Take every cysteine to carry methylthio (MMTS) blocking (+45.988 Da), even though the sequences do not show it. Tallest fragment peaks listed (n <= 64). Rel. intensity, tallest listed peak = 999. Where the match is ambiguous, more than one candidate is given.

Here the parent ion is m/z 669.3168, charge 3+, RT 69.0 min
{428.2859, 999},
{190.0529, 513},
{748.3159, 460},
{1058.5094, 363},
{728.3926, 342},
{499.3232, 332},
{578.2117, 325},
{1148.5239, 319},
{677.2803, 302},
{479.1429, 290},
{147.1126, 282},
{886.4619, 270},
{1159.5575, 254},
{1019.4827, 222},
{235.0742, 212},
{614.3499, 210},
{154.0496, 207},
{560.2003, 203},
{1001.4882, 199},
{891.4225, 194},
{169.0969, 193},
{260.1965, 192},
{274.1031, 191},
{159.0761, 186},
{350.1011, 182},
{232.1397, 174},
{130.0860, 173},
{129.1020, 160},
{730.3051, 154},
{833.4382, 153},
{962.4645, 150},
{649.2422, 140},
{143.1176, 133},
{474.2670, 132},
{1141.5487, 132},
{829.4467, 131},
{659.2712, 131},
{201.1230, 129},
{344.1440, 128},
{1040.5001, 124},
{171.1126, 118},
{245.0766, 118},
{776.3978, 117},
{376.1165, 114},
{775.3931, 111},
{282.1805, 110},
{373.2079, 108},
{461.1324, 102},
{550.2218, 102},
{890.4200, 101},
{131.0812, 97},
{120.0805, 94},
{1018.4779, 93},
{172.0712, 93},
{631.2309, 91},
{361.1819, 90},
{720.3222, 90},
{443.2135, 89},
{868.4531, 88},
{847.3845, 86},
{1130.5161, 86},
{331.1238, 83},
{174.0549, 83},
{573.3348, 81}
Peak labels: 147.1126 -> y1+ +K, 260.1965 -> y2+ +L, 428.2859 -> y4+ +PA, 499.3232 -> y5+ +A, 614.3499 -> y6+ +D, 728.3926 -> y7+ +N, 829.4467 -> y8+ +T, 886.4619 -> y9+ +G, 1001.4882 -> y10+ +D, 1058.5094 -> y11+ +G, 1159.5575 -> y12+ +T, 235.0742 -> b2+ +SM(ox), 350.1011 -> b3+ +D, 479.1429 -> b4+ +E, 578.2117 -> b5+ +V, 677.2803 -> b6+ +V, 748.3159 -> b7+ +A, 847.3845 -> b8+ +V, 129.1020 -> y1-H2O+, 130.0860 -> y1-NH3+, 868.4531 -> y9-H2O+, 1040.5001 -> y11-H2O+, 1141.5487 -> y12-H2O+, 461.1324 -> b4-H2O+, 560.2003 -> b5-H2O+, 659.2712 -> b6-H2O+, 730.3051 -> b7-H2O+, 720.3222 -> a7+, 131.0812 -> internal TG-CO, 143.1176 -> internal VA-CO, 159.0761 -> internal TG, 169.0969 -> internal AP, 171.1126 -> internal VA, 201.1230 -> internal VT, 245.0766 -> internal DE, 274.1031 -> internal TGD, 282.1805 -> internal PAL, 331.1238 -> internal TND, 344.1440 -> internal DEV, 443.2135 -> internal DEVV
Candidates:
  SM(ox)DEVVAVTGDGTNDAPALK (confidence 99%)
Mods: oxidation on M2; Chemical formula: C82H136N22O34S; Calculated mass: 2004.9310 Da; Precursor mass error: -1.2 ppm; Bond coverage: 17 of 19; Observed mass: 2004.929 Da; Order not fixed by the main ion series: S1-M2, P17-A18

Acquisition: Biological source: Marchantia polymorpha. For digestion, trypsin was used. MS/MS on Orbitrap Exploris 480, fragmentation by HCD.